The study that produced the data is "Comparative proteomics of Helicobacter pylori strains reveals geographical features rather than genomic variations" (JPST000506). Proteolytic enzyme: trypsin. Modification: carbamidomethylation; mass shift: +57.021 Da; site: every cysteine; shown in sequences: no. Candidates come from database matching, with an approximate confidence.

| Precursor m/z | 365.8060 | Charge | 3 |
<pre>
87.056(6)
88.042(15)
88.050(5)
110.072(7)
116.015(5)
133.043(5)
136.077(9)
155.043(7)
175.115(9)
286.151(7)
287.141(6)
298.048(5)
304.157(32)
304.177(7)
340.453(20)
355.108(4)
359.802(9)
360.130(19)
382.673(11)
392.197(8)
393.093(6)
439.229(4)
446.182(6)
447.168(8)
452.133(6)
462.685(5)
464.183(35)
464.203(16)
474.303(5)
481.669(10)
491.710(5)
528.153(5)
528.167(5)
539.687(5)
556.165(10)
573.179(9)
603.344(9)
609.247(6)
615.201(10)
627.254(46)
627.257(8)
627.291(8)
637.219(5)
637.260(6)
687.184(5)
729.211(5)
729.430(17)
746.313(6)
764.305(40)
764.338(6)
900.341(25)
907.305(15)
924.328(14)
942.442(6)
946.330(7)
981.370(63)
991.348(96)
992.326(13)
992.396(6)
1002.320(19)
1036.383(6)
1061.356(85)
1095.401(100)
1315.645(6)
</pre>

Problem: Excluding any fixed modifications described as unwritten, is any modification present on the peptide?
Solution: No reportable modification.

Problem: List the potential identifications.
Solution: NGCHYCER, very high

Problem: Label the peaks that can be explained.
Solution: 87.056 a1, 110.072 immonium H, 133.043 immonium C(cam), 136.077 immonium Y, 155.043 b2-NH3, 175.115 y1, 286.151 y2-H2O, 287.141 y2-NH3, 304.157 y2, 359.802 prec-H2O^3, 360.130 prec-NH3^3, 446.182 y3-H2O, 447.168 y3-NH3, 452.133 b4-NH3, 462.685 y6^2, 464.183 y3, 609.247 y4-H2O, 615.201 b5-NH3, 627.254 y4, 746.313 y5-H2O, 764.305 y5, 907.305 y6-NH3, 924.328 y6, 981.370 y7, 1095.401 prec

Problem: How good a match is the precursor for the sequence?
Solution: The theoretical value, m/z 365.8080, yields a relative error of -5.5 ppm.

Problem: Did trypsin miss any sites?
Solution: None present.